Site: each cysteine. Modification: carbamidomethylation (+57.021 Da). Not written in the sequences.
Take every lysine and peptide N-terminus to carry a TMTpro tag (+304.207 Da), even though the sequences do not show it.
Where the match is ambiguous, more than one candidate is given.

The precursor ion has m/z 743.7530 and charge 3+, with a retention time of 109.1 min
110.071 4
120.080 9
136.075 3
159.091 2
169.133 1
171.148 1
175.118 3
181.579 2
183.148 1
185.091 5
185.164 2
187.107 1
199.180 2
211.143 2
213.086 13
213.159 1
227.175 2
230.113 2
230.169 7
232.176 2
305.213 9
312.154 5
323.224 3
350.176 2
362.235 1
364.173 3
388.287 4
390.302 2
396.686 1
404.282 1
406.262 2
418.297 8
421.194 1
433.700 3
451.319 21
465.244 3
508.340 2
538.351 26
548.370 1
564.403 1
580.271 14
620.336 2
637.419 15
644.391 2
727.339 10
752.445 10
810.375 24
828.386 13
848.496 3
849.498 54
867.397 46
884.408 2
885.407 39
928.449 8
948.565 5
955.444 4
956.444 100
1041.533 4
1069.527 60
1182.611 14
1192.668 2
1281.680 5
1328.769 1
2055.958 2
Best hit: CDFTGALIVVPDVSK (confidence 0.99)
Formula: C88[13C]14H167N19[15N]4O29S | Calculated mass: 2228.2372 Da | Share of listed intensity explained: 86% | Source protein: DNA replication licensing factor MCM6 (Mcm6, P97311) | Position in protein: 242-256
Peaks accounted for: 120.08 imm(F); 185.09 internal PD-CO; 185.16 internal IV-CO; 187.11 internal VS; 199.18 internal LI-CO; 213.09 internal PD; 213.16 internal IV; 227.18 internal LI; 230.11 internal TGA; 305.21 cleaved tag; 312.15 internal VPD; 451.32 y1; 465.24 b1; 538.35 y2; 580.27 b2; 637.42 y3; 727.34 b3; 752.45 y4; 810.38 b4-H2O; 828.39 b4; 849.50 y5; 867.40 b5-H2O; 885.41 b5; 928.45 a6; 948.57 y6; 956.44 b6; 1041.53 a7; 1069.53 b7; 1182.61 b8; 1281.68 b9

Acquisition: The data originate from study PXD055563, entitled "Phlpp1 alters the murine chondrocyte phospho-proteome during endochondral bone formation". Sample species: Mus musculus. Sample details: material: chondrocytes; extract: total protein (unenriched); fraction: 11. For digestion, trypsin was used. The spectra were recorded on Orbitrap Fusion Lumos.